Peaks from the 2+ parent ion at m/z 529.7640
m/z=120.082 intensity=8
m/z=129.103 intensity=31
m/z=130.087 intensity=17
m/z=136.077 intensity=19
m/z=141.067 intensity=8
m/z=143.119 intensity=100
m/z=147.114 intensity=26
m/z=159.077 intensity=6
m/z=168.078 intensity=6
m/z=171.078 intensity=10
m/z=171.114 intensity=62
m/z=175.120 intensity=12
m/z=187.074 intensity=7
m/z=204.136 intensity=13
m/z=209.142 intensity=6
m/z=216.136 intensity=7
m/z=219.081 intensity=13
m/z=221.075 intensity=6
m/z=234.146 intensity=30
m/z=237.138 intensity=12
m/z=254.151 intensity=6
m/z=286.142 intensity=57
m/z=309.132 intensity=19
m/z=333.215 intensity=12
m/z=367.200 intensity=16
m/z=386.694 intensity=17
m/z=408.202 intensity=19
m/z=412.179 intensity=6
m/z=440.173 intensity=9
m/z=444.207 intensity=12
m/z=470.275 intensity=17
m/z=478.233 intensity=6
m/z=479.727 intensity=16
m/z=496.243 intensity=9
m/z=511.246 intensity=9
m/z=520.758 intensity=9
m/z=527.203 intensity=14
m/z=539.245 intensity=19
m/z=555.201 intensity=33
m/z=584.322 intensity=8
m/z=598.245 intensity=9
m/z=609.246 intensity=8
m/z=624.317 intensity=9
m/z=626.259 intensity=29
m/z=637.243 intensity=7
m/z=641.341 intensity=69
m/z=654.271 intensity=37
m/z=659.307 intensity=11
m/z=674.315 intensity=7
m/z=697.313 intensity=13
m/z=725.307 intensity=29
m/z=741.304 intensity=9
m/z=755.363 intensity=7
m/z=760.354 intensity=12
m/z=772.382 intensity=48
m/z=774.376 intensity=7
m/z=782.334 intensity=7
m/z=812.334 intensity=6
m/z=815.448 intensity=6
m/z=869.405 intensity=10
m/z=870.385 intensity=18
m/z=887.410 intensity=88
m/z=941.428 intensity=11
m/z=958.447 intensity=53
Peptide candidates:
1. QGITYEYGK, 0.90
PTMs: none
Formula: C48H71N11O16
Calculated monoisotopic mass: 1057.5080 Da
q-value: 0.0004
Assignments: [(129.10, "y1-H2O"), (130.09, "y1-NH3"), (136.08, "imm. Y"), (147.11, "y1"), (168.08, "b2-H2O"), (204.14, "y2"), (367.20, "y3"), (478.23, "y4-H2O"), (496.24, "y4"), (520.76, "precursor-H2O(2+)"), (659.31, "y5"), (674.32, "b6-H2O"), (760.35, "y6")]

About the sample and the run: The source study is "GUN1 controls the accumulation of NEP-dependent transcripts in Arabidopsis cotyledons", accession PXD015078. Species of origin: Arabidopsis thaliana. Experimental condition: strain: Col-0; genotype: wild type; material: seedlings (cotyledons); treatment: lincomycin; time: 6 days after sowing; extract: soluble protein fraction. Protein cleavage by trypsin. Instrument for these spectra: Q Exactive.